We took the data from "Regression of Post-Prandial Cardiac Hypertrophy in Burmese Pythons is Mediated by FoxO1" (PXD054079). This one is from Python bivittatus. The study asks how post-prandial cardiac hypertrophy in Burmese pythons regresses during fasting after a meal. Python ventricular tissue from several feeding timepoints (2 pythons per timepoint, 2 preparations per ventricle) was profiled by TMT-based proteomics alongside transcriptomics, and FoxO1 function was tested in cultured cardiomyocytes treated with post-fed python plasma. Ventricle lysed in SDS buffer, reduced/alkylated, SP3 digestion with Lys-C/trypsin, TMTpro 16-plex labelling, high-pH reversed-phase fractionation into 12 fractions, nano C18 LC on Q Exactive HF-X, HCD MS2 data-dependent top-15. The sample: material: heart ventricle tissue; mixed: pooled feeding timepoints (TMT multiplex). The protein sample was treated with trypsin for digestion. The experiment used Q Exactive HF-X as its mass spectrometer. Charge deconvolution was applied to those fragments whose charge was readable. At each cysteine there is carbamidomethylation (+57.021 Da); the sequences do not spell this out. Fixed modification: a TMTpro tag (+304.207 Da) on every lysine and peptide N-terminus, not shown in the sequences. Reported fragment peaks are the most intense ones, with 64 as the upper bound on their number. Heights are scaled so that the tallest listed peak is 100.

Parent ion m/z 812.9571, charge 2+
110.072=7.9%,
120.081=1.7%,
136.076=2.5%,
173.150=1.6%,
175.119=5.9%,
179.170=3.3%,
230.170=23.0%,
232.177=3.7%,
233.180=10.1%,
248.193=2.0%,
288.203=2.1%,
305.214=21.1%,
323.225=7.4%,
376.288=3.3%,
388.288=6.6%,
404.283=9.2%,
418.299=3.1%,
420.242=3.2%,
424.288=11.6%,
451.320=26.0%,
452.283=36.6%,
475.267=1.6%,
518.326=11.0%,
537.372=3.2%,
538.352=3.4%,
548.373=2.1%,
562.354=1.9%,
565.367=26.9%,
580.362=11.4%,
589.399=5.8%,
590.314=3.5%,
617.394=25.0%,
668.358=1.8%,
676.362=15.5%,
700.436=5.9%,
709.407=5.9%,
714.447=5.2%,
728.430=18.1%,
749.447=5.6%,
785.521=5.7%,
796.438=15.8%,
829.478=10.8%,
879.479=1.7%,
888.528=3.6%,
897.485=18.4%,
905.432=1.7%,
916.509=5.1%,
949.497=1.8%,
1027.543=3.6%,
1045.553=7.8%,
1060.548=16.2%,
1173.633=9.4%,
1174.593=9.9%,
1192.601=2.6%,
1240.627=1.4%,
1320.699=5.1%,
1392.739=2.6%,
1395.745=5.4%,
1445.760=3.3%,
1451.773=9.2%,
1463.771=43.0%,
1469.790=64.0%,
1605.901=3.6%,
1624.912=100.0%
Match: FLYTSEEK - 99%
Mods: only the fixed ones
Elemental formula: C63[13C]14H119N11[15N]4O22
Theoretical neutral mass: 1623.9005 Da
Matched intensity: 53%
Order not shown by the fragments: none
Labelled peaks:
120.081  imm F
136.076  imm Y
305.214  tag ion
424.288  a1
451.320  y1
452.283  b1
537.372  a2
562.354  y2-H2O
565.367  b2
580.362  y2
700.436  a3
709.407  y3
728.430  b3
796.438  y4
829.478  b4
879.479  y5-H2O
897.485  y5
916.509  b5
1027.543  b6-H2O
1045.553  b6
1060.548  y6
1173.633  y7
1174.593  b7
1624.912  precursor